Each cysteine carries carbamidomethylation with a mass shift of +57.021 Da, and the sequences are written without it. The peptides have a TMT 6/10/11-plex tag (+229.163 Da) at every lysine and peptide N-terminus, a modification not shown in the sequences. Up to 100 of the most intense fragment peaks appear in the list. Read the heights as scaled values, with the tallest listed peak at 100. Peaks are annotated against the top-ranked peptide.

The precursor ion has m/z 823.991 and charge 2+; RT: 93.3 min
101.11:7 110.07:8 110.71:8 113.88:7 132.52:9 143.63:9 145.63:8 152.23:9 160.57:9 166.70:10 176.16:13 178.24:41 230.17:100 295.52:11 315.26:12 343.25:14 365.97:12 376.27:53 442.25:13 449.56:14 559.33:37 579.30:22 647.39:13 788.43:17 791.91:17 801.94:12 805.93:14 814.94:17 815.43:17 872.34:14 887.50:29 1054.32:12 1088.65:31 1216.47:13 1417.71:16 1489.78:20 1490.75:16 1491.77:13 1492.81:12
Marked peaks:
y1 376.27
y4 647.39
y8 1088.65
b1 343.25
b3 559.33
b5 788.43
b6 887.50
a1 315.26
intact tag 230.17
Best candidate: LTDTQVLAAEK (prob. 0.99)
Chemical formula: C67[13C]8H129N15[15N]2O23 | Theoretical neutral mass: 1645.9656 Da | Matched intensity: 43% | Backbone bonds with an ion: 6 of 10 | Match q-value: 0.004 | Protein: MAGE domain-containing protein (MAGED2, A0ABI7W9T9) | Location: 77-87 | Organism: Felis catus

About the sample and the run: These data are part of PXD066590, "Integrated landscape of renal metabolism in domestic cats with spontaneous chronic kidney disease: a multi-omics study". Biological source: Felis catus. Sample conditions: material: kidney cortex. Digest: trypsin. Instrument for these spectra: Orbitrap Fusion Lumos.